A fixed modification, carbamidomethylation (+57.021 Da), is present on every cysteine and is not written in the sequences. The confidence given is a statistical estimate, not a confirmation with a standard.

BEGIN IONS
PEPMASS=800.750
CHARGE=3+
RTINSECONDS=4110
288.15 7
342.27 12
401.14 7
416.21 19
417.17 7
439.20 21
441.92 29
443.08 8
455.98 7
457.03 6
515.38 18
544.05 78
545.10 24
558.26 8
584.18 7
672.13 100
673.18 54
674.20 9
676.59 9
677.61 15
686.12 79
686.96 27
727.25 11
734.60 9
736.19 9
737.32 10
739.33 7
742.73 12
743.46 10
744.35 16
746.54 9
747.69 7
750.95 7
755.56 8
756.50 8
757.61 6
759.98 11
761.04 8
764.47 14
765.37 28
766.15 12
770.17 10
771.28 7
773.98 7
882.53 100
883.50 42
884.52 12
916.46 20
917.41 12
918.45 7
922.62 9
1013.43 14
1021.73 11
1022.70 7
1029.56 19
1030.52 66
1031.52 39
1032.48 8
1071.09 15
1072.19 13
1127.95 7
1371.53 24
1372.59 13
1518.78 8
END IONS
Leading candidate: YPAGITAEINPDEFPNIQAVLK, 0.90
Modified residues: none; Calculated monoisotopic mass: 2399.2373 Da; Protein: Long-chain-fatty-acid--CoA ligase (fadD-I, Q88EB7); Location: 10-31; Protein's organism: Pseudomonas putida; Observed mass: 2399.228 Da; Stretches of unproven order: Y1-I9, P11-E13, P15-I17, Q18-A19, V20-K22
Assignments: y8 (882.53), y12(2+) or b13(2+) (686.12), b10 (1030.52), y8+i (883.50), b10+i (1031.52), y8(2+) (441.92), b13 (1371.53), b9 (916.46), y9 (1029.56), y9(2+) (515.38), b13+i (1372.59), b9+i (917.41), y3-NH3 (342.27), y13(2+) (742.73), b14(2+) (759.98), b19(2+) (1021.73), b14 (1518.78), y5 (558.26), b14-H2O(2+) (750.95)

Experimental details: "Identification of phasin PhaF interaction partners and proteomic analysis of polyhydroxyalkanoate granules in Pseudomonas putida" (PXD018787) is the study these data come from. Taxonomy: Pseudomonas putida KT2440. The sample: strain: KT2440; material: PHA granules; medium: M63 nitrogen-limited minimal medium with 15 mM sodium octanoate; time: 24 hours; extract: sucrose gradient granule isolation. The proteins were cleaved with trypsin. Mass spectrometer LTQ Orbitrap Velos, fragmentation CID. The fragment scans are low resolution (about ±0.5 m/z).